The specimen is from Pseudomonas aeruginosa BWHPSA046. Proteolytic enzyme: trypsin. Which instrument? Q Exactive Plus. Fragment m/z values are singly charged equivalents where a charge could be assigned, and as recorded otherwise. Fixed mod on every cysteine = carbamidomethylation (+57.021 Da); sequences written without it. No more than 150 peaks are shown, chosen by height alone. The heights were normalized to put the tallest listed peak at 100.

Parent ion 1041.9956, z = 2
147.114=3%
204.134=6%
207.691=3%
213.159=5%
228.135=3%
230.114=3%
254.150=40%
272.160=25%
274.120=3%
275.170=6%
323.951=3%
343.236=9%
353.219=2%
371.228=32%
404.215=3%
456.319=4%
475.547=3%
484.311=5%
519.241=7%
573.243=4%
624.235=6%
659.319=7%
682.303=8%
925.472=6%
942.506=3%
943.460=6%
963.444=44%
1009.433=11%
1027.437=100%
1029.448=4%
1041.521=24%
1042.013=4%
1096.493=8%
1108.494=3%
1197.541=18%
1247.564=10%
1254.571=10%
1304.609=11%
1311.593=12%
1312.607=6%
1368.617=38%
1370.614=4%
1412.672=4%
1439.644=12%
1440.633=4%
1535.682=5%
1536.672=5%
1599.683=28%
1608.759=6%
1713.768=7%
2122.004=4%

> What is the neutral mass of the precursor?
Result 2081.977 Da; calc: (m/z − 1.00728) × 2.

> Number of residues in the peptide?
Length: 21 residues.

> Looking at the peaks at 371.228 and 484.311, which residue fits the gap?
The peaks are 113.083 apart, matching leucine or isoleucine (L/I) with residue mass 113.084.

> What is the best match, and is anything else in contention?
GTIVICAGGGGIPTM[Oxidation]YDEAGK
Estimated probability: 0.99
Other contenders: none found

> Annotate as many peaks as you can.
147.114 y1, 204.134 y2, 275.170 y3, 404.215 y4, 519.241 y5, 682.303 y6, 1027.437 y9, 1197.541 y11, 1254.571 y12, 1311.593 y13, 1368.617 y14, 1439.644 y15, 1599.683 y16, 272.160 b3, 371.228 b4, 484.311 b5, 943.460 b11, 963.444 y9-CH4SO, 1009.433 y9-H2O, 1304.609 y14-CH4SO, 1535.682 y16-CH4SO, 254.150 b3-H2O, 353.219 b4-H2O, 925.472 b11-H2O, 343.236 a4, 456.319 a5, 213.159 int. IV, 228.135 int. GGI, 274.120 int. IC, 624.235 int. PTM[Oxidation]YD, 1312.607 y13 iso1